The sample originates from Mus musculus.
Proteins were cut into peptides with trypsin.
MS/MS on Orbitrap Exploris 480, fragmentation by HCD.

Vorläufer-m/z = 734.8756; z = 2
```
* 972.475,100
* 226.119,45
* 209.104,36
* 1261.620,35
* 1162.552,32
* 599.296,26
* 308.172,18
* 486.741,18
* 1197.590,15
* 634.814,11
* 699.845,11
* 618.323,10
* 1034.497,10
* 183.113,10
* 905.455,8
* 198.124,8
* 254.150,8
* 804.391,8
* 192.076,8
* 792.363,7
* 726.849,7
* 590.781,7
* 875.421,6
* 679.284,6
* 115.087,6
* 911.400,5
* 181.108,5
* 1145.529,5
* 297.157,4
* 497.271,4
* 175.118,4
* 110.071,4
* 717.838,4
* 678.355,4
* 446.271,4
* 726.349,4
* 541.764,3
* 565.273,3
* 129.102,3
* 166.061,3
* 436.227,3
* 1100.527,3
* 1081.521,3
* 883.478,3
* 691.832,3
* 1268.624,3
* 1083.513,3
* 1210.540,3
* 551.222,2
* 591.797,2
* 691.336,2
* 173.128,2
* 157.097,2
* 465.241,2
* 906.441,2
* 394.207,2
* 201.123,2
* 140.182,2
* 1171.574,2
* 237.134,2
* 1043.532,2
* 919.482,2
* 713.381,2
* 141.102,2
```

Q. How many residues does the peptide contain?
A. Its length is 15 residues.

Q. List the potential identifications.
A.
1. VTAPQPAAN(deam)GDLASR - 0.95

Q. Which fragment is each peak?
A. [(972.475, "y_10"), (226.119, "int. PQ"), (599.296, "y_12^2"), (486.741, "y_10^2"), (1197.590, "y_12"), (634.814, "y_13^2"), (618.323, "y_6"), (183.113, "b_2-H2O"), (198.124, "int. PQ-CO"), (254.150, "b_3-H2O"), (804.391, "y_8"), (590.781, "y_12-NH3^2"), (875.421, "y_9"), (297.157, "int. APQ"), (497.271, "b_5"), (175.118, "y_1"), (446.271, "y_4"), (541.764, "y_11-H2O^2"), (1100.527, "y_11"), (1268.624, "y_13"), (1083.513, "y_11-NH3"), (173.128, "a_2"), (394.207, "int. APQP"), (201.123, "b_2")]

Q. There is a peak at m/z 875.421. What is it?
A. m/z 875.421 is y_9: the last 9 residues (AANGDLASR), charge 1+.

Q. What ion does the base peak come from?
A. Peak at m/z 972.475, assigned y_10: the last 10 residues (PAANGDLASR), charge 1+.

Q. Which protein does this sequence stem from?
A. Calcium-transporting ATPase type 2C member 1 (Atp2c1, Q80XR2), residues 198 to 212.